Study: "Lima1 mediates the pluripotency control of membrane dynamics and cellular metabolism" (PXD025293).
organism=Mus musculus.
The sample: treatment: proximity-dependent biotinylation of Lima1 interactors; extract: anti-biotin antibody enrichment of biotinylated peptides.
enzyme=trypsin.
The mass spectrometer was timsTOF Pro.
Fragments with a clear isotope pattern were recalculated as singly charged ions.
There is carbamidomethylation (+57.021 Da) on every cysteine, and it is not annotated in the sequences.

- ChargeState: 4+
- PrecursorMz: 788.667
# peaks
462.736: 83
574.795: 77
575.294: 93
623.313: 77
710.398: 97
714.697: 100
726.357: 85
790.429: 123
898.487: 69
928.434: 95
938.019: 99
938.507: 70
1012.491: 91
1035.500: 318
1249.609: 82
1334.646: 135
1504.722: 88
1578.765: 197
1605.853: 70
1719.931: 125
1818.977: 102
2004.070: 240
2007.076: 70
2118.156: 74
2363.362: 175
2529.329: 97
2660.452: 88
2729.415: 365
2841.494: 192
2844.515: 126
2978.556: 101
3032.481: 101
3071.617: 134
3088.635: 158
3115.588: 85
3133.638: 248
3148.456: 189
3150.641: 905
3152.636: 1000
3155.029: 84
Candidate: ATHLAEFHQIEGVIADHGLTLGHLM[Oxidation]GVLR, 0.90
Monoisotopic mass: 3150.6397 Da | Share of listed intensity explained: 26% | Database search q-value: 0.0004 | Source protein: Phenylalanine--tRNA ligase alpha subunit (Farsa, Q8C0C7) | Position in protein: 364-392 | Taxon: Mus musculus | Neutral mass: 3150.639 Da | Specificity: one end was not made by the enzyme | Residues the ladder does not order: A1-L4, A5-E6, F7-Q9, V13-I14, A15-D16, H17-L21, G22-R29
Fragment assignments:
- y8, 898.487
- y13 2+, 710.398
- y15, 1605.853
- y18 2+, 938.019
- y19, 2004.070
- y23, 2529.329
- y25, 2729.415
- b6, 623.313
- b9, 1035.500
- b10 2+, 574.795
- b12, 1334.646
- b10 2+ M+1, 575.294